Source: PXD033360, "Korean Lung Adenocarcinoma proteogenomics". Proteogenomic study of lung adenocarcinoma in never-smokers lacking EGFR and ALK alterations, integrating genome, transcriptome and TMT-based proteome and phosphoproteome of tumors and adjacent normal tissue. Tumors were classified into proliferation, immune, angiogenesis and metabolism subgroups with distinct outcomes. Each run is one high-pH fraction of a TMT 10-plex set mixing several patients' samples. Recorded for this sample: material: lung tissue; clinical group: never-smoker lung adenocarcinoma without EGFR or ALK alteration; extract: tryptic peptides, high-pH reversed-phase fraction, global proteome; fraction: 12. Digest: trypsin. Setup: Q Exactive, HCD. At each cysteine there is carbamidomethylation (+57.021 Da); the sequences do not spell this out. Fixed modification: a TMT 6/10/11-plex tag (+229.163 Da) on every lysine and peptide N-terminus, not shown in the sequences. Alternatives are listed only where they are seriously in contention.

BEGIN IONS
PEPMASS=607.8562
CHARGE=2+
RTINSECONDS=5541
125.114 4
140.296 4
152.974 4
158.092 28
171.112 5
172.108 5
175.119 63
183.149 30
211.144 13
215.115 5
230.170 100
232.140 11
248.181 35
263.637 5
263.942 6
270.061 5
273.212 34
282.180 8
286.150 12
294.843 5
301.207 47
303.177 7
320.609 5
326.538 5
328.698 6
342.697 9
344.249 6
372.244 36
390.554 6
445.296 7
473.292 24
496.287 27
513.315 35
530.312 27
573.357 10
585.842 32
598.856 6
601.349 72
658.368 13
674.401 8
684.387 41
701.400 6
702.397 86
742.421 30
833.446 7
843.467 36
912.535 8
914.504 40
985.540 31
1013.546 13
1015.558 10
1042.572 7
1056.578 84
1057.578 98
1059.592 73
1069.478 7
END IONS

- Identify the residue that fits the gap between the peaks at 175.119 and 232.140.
  Taking the difference yields 57.021, in agreement with glycine (G), residue mass 57.021.

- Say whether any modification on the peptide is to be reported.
  The answer is no.

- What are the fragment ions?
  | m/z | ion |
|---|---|
| 175.119 | y1 |
| 232.140 | y2 |
| 303.177 | y3 |
| 513.315 | y5 |
| 742.421 | y8 |
| 843.467 | y9 |
| 914.504 | y10 |
| 301.207 | b1 |
| 372.244 | b2 |
| 473.292 | b3 |
| 530.312 | b4 |
| 601.349 | b5 |
| 702.397 | b6 |
| 912.535 | b8 |
| 158.092 | y1-NH3 |
| 215.115 | y2-NH3 |
| 286.150 | y3-NH3 |
| 496.287 | y5-NH3 |
| 684.387 | b6-H2O |
| 273.212 | a1 |
| 344.249 | a2 |
| 445.296 | a3 |
| 573.357 | a5 |
| 674.401 | a6 |
| 598.856 | p-H2O++ |
| 183.149 | internal-PI-CO |
| 211.144 | internal-PI |
| 282.180 | internal-PIA |
| 230.170 | whole tag |

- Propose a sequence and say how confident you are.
  AATGATPIAGR
Est. probability: 0.99
Other candidates: none in contention

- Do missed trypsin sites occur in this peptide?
  None.

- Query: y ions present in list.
  y1, y2, y3, y5, y8, y9 and y10.

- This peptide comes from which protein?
  Small ribosomal subunit protein uS2B (RPSA2, A0A8I5KQE6), residues 92 to 102; number of other genes with the same peptide: 1.

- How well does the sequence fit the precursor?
  A theoretical m/z of 607.8564 puts the error at -0.3 ppm.